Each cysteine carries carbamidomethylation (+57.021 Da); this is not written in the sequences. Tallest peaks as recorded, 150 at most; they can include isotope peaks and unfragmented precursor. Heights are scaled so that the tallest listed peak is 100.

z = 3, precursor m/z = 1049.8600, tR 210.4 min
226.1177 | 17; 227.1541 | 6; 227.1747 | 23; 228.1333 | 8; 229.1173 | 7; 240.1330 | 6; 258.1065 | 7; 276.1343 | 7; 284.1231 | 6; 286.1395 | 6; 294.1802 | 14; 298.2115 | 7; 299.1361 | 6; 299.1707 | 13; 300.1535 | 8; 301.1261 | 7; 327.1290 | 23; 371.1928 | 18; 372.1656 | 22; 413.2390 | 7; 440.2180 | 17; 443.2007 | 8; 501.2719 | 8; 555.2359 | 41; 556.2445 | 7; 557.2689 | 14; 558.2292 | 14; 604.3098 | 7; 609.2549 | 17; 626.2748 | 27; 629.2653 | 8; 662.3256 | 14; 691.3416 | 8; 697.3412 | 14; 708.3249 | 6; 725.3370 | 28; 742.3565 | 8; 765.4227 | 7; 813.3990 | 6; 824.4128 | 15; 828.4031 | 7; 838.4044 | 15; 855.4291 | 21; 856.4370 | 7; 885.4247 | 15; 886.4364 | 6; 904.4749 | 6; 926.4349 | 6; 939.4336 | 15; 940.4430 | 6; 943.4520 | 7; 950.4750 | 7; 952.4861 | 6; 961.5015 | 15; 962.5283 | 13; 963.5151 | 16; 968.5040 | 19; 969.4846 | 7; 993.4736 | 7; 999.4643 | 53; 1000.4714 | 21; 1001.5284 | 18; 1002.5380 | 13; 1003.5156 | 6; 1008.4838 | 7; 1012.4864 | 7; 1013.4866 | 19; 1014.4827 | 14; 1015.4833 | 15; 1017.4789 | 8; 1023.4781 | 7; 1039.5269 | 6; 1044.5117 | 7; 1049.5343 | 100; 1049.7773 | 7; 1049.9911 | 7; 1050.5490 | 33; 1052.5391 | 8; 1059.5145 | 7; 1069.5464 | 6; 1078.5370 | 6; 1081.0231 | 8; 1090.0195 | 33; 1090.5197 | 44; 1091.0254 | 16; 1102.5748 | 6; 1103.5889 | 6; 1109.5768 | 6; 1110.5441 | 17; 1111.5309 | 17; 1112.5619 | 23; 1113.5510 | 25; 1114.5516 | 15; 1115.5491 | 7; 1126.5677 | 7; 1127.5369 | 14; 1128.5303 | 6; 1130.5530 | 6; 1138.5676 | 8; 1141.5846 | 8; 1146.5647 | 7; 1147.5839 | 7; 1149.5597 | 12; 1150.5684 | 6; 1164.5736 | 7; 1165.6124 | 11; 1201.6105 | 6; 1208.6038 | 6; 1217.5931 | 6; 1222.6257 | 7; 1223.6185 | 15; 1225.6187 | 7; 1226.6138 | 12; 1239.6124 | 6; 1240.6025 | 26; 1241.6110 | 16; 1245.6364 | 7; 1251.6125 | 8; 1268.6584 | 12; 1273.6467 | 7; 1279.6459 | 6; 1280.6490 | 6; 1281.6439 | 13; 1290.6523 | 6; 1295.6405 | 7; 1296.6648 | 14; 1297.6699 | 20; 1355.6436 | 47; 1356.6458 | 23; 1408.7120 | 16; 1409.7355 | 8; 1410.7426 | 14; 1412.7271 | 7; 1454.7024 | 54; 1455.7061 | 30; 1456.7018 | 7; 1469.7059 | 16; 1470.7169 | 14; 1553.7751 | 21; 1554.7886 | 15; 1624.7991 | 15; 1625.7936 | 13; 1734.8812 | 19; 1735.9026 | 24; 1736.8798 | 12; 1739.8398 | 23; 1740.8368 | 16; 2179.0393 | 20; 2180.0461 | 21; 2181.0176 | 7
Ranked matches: {"LIADAWNAIPDNLDAVVDLQGGGHSYFFK selected as M+1": 0.90}
PTMs: none
Elemental formula: C145H212N36O43
Theoretical neutral mass: 3145.5509 Da
Share of listed intensity explained: 43%
Backbone bonds with an ion: 18 of 28
From protein: 72 kDa type IV collagenase (MMP2, P08253)
Position in protein: 605-633
Taxon: Homo sapiens
Observed mass: 3146.558 Da (M+1 peak)
Stretches of unproven order: A5-A8, P10-L13, Y26-F27, F28-K29
Fragment annotation:
y13+ 1454.7024
y9+ 999.4643
y12+ 1355.6436
y20++ M+1 1090.5197
internal PDNLD 555.2359
y20++ 1090.0195
y13+ M+1 1455.7061
internal PDNLDA 626.2748
y11+ 1240.6025
y12+ M+1 1356.6458
internal PDN 327.1290
b2+ 227.1747
y16+ 1739.8398
internal AWN 372.1656
y9+ M+1 1000.4714
b8+ 855.4291
y14+ 1553.7751
y20+ M+1 2180.0461
y20+ 2179.0393
b9+ 968.5040
internal IADA 371.1928
y20++ M+2 1091.0254
y11+ M+1 1241.6110
y16+ M+1 1740.8368
b8-NH3+ 838.4044
y14+ M+1 1554.7886
y15+ 1624.7991
y7+ 885.4247
y10+ 1127.5369
y2+ 294.1802
y15+ M+1 1625.7936
internal NAI 299.1707
internal IAD 300.1535
internal AWNA 443.2007
y5+ 691.3416
y20-H2O++ 1081.0231
b4+ 413.2390
b3+ 298.2115
internal PDNLD M+1 556.2445
y21++ 1146.5647
b8+ M+1 856.4370
internal ADA 258.1065
y6+ 828.4031
y13+ M+2 1456.7018
y4+ 604.3098
y10+ M+1 1128.5303
internal DAV 286.1395

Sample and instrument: The sample originates from Homo sapiens. Extracellular matrix remodelling in varicose saphenous veins was compared with normal saphenous veins using proteomics. ECM proteins were sequentially extracted with NaCl and guanidine hydrochloride from tissue of six patients per group. Recorded for this sample: material: saphenous vein tissue; clinical group: varicose vein; extract: 0.5 M NaCl extract. Proteins were subjected to digestion with trypsin. MS/MS fragmentation: HCD.